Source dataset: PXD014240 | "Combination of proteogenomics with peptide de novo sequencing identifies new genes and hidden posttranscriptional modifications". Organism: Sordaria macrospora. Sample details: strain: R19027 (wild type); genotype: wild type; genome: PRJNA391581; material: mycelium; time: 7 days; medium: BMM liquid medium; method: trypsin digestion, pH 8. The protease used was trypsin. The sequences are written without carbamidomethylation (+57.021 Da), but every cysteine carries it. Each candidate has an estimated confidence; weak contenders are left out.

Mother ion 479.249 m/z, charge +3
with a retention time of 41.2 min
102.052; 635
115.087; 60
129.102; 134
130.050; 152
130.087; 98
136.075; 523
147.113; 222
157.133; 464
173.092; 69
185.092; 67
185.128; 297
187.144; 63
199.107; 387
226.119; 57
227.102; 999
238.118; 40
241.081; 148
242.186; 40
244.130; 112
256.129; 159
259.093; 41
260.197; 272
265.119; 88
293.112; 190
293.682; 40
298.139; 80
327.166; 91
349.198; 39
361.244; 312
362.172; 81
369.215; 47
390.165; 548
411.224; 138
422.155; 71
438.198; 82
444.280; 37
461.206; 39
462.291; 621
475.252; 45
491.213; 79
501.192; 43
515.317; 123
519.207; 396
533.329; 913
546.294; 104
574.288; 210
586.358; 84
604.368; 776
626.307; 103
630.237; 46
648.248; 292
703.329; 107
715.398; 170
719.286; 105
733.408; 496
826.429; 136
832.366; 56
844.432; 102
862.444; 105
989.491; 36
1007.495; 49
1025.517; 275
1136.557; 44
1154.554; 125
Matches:
1) LAPEYEEAATTLK (confidence 0.99)
Chemical formula: C64H102N14O23; Intensity explained: 85%; Cleavages seen: 11 of 12; Protein: Protein disulfide-isomerase (SMACR_00384, A0A8S8ZR77); Organism: Sordaria macrospora; Termini: one end was not made by the enzyme
Peak assignments:
y1-H2O+ 129.102
y1-NH3+ 130.087
immonium Y 136.075
y1+ 147.113
a2+ 157.133
internal AT 173.092
b2+ 185.128
internal PE-CO 199.107
internal AAT-H2O 226.119
internal PE 227.102
internal EE-H2O 241.081
y2-H2O+ 242.186
internal AAT 244.130
internal EE 259.093
y2+ 260.197
internal EY-CO 265.119
internal EY 293.112
y6-H2O++ 293.682
internal APE 298.139
y3+ 361.244
internal PEY 390.165
b4+ 411.224
internal EYE 422.155
y4-H2O+ 444.280
y4+ 462.291
y5-H2O+ 515.317
internal PEYE 519.207
y5+ 533.329
a5+ 546.294
b5+ 574.288
y6-H2O+ 586.358
y6+ 604.368
y11++ 626.307
internal PEYEE 648.248
b6+ 703.329
y7-H2O+ 715.398
internal PEYEEA 719.286
y7+ 733.408
b7+ 832.366
y8-H2O+ 844.432
y8+ 862.444
y9-H2O+ 1007.495
y9+ 1025.517
y10-H2O+ 1136.557
y10+ 1154.554